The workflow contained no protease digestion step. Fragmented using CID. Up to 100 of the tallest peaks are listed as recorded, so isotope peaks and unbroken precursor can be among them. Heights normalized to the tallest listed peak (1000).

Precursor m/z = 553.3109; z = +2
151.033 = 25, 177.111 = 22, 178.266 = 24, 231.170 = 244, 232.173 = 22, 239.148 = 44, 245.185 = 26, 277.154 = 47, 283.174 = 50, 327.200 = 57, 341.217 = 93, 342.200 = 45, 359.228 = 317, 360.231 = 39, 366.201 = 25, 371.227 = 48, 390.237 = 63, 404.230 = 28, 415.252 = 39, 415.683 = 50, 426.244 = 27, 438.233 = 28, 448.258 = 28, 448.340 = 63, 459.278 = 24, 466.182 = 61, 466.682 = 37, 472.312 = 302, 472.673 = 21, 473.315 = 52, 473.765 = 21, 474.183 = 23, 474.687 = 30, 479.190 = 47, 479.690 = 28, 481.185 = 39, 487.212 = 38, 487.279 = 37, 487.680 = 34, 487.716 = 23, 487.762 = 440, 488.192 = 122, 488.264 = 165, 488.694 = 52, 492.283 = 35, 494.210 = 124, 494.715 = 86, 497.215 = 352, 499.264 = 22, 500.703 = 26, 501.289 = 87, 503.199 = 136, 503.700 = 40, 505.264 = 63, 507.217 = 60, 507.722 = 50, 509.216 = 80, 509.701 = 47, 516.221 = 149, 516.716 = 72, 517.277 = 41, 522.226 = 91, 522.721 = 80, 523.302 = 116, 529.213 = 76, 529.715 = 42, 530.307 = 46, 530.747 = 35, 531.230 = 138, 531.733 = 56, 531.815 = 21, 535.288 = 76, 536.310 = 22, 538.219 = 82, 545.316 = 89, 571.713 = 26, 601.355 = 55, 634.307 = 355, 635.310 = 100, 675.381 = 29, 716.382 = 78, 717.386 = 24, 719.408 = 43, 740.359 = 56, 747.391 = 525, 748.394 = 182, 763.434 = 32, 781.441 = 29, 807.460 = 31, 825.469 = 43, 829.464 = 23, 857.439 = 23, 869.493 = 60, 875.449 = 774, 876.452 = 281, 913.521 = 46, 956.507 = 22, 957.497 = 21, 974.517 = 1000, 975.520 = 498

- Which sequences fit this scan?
  IYLDELQVI (confidence 0.99)

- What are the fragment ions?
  [(231.17, "y2"), (232.17, "y2 iso1"), (277.15, "b2"), (341.22, "y3-18"), (342.20, "y3-17"), (359.23, "y3"), (360.23, "y3 iso1"), (390.24, "b3"), (472.31, "y4"), (473.32, "y4 iso1"), (505.26, "b4"), (601.36, "y5"), (634.31, "b5"), (635.31, "b5 iso1"), (716.38, "y6"), (717.39, "y6 iso1"), (747.39, "b6"), (748.39, "b6 iso1"), (829.46, "y7"), (857.44, "b7-18"), (875.45, "b7"), (876.45, "b7 iso1"), (956.51, "b8-18"), (957.50, "b8-17"), (974.52, "b8"), (975.52, "b8 iso1")]